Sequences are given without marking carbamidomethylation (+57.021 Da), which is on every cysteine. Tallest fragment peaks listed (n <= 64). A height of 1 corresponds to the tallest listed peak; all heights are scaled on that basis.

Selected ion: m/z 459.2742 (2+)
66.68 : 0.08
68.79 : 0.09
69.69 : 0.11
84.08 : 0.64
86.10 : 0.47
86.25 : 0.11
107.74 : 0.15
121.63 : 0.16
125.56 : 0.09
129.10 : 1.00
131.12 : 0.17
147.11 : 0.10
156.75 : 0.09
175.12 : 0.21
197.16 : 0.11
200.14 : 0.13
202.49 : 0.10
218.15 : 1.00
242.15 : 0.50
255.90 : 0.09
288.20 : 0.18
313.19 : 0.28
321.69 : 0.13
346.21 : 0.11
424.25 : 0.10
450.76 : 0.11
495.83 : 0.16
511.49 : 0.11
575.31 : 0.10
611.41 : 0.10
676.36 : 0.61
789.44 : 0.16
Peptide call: KLTSAELR
Match confidence: very high
Molecular formula: C39H72N12O13
Intensity explained: 39%
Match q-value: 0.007
From protein: ABC transporter domain-containing protein (ASPBRDRAFT_29354, A0A1L9UKX1)
Position in protein: 1035-1042
Taxon: Aspergillus brasiliensis
Residues the ladder does not order: S4-E6
Explained peaks: [(84.08, "immonium K-NH3"), (86.10, "immonium L/I"), (175.12, "y(1)"), (242.15, "b(5)-H2O^2+"), (288.20, "y(2)"), (450.76, "precursor-NH3^2+"), (575.31, "y(5)"), (676.36, "y(6)"), (789.44, "y(7)")]

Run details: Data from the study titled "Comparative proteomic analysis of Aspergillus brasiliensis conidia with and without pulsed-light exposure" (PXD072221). In terms of species, the sample is from Aspergillus brasiliensis CBS 101740. Recorded for this sample: strain: CBS 101740; material: conidia; treatment: untreated control; dose: 0 J/cm2. Proteins were subjected to digestion with trypsin. Analysis was carried out on Q Exactive HF.